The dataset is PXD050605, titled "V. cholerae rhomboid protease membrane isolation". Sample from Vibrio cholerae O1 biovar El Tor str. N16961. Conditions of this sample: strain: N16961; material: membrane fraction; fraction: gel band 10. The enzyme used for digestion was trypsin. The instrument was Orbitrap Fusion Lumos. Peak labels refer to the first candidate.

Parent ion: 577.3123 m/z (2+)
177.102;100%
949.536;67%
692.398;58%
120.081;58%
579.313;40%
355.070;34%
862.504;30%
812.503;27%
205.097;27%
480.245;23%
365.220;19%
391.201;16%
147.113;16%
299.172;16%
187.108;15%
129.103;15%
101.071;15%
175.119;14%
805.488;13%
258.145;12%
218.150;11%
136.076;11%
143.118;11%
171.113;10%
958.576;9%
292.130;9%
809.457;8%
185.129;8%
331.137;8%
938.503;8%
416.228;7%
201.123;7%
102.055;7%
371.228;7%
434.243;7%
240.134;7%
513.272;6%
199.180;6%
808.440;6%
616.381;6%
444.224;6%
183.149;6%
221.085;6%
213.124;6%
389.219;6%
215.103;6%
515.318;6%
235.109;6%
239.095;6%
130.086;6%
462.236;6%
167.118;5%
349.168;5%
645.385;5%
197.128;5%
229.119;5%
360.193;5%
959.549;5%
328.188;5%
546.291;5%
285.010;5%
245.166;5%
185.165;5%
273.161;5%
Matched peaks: 120.081: imm(F) | 129.103: y1-H2O+ | 130.086: y1-NH3+ | 143.118: int GL-CO | 147.113: y1+ | 171.113: int GL | 177.102: a2+ | 187.108: int VD-CO | 201.123: y2-NH3+ | 205.097: b2+ | 215.103: int VD | 218.150: y2+ | 235.109: int FS | 240.134: int SGL-H2O | 258.145: int SGL | 292.130: b3+ | 328.188: int LVD | 331.137: b4-H2O+ | 365.220: y3+ | 371.228: int SGLL | 434.243: a5+ | 444.224: b5-H2O+ | 462.236: b5+ | 480.245: y4+ | 579.313: y5+ | 692.398: y6+ | 805.488: y7+ | 862.504: y8+ | 949.536: y9+
Proposed sequence: GFSGLLVDFAK, probability 90%
Precursor error: -6.8 ppm
Matched intensity: 67%
Backbone bonds with an ion: 9 of 10
Measured neutral mass: 1152.610 Da